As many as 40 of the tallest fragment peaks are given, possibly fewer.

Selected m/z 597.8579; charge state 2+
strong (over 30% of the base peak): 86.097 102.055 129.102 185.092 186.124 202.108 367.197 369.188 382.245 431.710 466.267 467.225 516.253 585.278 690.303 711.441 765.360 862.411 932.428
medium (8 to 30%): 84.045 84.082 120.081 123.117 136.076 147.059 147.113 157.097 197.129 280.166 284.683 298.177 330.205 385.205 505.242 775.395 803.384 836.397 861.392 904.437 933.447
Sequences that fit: {"SPISVPVGKPTL": "80%"}
Observed mass: 1193.701 Da
Peak annotations: [(330.205, "y3 +PTL"), (711.441, "y7"), (185.092, "b2 +SP"), (298.177, "b3 +I"), (385.205, "b4 +S"), (280.166, "b3-18"), (367.197, "b4-18"), (466.267, "b5-18"), (157.097, "a2"), (382.245, "int PVGK"), (84.082, "immonium K-17"), (86.097, "immonium L/I")]

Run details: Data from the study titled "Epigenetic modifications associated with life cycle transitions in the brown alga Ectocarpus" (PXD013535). The sample under study is from Ectocarpus siliculosus. Recorded for this sample: strain: Ec32; material: histones from isolated nuclei; extract: acid-extracted histones, SDS-PAGE gel band, protease digest. Digestion was done with trypsin. Recorded with HCD fragmentation (instrument: Q Exactive HF-X).